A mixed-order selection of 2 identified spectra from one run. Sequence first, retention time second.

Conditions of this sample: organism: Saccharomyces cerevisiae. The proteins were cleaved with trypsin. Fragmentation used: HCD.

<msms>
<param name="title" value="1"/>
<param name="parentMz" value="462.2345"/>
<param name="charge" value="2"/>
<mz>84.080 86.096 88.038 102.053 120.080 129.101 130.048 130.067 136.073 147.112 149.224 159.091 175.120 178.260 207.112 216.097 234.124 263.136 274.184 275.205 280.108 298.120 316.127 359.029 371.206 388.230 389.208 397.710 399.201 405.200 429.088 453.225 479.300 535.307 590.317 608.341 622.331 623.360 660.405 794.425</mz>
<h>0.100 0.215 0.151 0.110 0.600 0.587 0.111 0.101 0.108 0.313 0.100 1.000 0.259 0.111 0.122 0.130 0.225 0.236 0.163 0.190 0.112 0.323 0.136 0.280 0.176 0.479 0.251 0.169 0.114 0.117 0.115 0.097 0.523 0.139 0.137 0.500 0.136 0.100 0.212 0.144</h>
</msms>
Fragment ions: {"84.080": "Imm-K-NH3", "102.053": "a1", "120.080": "Imm-F", "129.101": "y1-H2O", "130.048": "b1", "147.112": "y1", "159.091": "Imm-W", "275.205": "y2", "298.120": "b2-H2O", "316.127": "b2", "389.208": "y6-NH3++", "397.710": "y6++", "453.225": "prec-H2O++", "479.300": "y4", "590.317": "y5-H2O", "608.341": "y5", "794.425": "y6"}
Peptide: [Acetyl]-SWEGFKK
P(correct): 98%
tR = 75.3 min

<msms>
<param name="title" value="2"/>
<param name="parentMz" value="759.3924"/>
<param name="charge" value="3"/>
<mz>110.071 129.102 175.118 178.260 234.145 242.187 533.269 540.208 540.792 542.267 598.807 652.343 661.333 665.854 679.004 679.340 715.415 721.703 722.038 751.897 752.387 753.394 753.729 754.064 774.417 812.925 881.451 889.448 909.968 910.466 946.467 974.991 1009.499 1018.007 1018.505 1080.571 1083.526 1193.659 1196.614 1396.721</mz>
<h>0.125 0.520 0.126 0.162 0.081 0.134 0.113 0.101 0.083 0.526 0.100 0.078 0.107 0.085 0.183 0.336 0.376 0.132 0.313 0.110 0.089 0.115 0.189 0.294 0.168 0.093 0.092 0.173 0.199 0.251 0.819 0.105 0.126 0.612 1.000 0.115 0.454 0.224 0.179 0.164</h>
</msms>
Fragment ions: {"110.071": "Imm-H", "175.118": "y1", "242.187": "b2", "533.269": "y4", "540.792": "b10++", "542.267": "y9++", "598.807": "y10++", "652.343": "b6", "661.333": "y5", "665.854": "b12++", "679.004": "y18+++", "679.340": "y18+++ M+1", "721.703": "y19+++", "722.038": "y19+++ M+1", "751.897": "b14++", "753.394": "prec-H2O+++", "753.729": "prec-NH3+++", "754.064": "prec-NH3+++ M+1", "774.417": "y6", "812.925": "y14++", "881.451": "y15++", "889.448": "y7", "909.968": "y16++", "910.466": "y16++ M+1", "946.467": "y8", "1009.499": "y18-NH3++", "1018.007": "y18++", "1018.505": "y18++ M+1", "1080.571": "b10", "1083.526": "y9", "1193.659": "b11", "1196.614": "y10", "1396.721": "y12"}
Peptide: LKSEGHEVSILHGDLQTQER
P(correct): 99%
tR = 65.4 min